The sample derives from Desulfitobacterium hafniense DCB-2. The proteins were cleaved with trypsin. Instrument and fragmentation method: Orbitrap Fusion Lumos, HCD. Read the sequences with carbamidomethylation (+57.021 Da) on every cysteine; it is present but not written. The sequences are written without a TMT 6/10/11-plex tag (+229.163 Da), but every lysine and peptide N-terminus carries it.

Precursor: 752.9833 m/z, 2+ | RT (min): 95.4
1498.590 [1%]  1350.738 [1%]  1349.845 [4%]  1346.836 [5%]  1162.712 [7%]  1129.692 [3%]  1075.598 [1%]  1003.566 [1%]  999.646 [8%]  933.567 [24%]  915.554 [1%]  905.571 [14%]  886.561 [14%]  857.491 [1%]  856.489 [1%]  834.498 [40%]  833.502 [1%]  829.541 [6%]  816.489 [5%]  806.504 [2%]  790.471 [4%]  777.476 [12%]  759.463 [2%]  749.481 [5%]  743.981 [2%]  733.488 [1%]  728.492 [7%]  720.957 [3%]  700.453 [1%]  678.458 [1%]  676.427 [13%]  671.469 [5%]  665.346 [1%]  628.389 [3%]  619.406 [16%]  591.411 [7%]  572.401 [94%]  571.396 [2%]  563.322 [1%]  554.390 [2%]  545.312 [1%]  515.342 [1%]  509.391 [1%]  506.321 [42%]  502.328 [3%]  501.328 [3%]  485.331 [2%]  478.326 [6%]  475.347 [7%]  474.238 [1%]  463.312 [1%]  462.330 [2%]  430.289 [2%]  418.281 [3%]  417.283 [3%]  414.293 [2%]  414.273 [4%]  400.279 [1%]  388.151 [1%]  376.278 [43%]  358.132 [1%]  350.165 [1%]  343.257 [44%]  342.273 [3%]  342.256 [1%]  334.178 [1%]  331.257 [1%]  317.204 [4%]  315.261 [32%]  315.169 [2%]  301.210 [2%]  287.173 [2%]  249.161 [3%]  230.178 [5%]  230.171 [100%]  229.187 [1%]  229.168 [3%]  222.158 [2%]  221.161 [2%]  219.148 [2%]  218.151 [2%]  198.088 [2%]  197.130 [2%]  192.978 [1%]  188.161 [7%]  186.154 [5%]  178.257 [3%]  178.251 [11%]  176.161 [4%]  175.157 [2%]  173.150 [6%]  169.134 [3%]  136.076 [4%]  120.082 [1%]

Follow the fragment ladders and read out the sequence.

Neutral precursor mass: 1503.952 Da, from m/z 752.9833 at charge 2+.

The y ladder begins at 19.018 (water plus a proton) and is read from the C-terminus:
y1 376.278: +357.260 = K(+229.16)
y2 475.347: +99.069 = V
y3 572.401: +97.054 = P
y4 671.469: +99.068 = V
y5 728.492: +57.023 = G
y6 829.541: +101.049 = T
y7 886.561: +57.020 = G
y8 999.646: +113.085 = L/I
y9 1162.712: +163.066 = Y
From the last y ion to the intact peptide (MH+): 342.25 = L/I with the terminal +229.16

b fragments, read from the N-terminus, starting with one proton (1.007):
b1 343.257: +342.250 = L/I with the terminal +229.16
b2 506.321: +163.064 = Y
b3 619.406: +113.085 = L/I
b4 676.427: +57.021 = G
b5 777.476: +101.049 = T
b6 834.498: +57.022 = G
b7 933.567: +99.069 = V
b9 1129.692: +196.125 = a gap (could be P + V, in either order)
Last b ion to MH+ minus water: 357.26 = K(+229.16)

Spectrum assigned to IYLGTGVPVK (calc. 1503.943 Da). The masses do not tell L from I, so that choice is not read from the ladders.

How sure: almost certain, 99%
Interpreted peaks: y(1) (376.278) | y(2) (475.347) | y(3) (572.401) | y(4) (671.469) | y(5) (728.492) | y(6) (829.541) | y(7) (886.561) | y(8) (999.646) | y(9) (1162.712) | b(1) (343.257) | b(2) (506.321) | b(3) (619.406) | b(4) (676.427) | b(5) (777.476) | b(6) (834.498) | b(7) (933.567) | b(9) (1129.692) | y(3)-H2O (554.390) | b(5)-H2O (759.463) | b(6)-H2O (816.489) | b(7)-H2O (915.554) | a(1) (315.261) | a(2) (478.326) | a(3) (591.411) | a(5) (749.481) | a(6) (806.504) | a(7) (905.571) | p-H2O++ (743.981) | int VP-CO (169.134) | int VP (197.130) | int GTGV (315.169) | int YLG (334.178) | imm(Y) (136.076) | cleaved tag (230.171)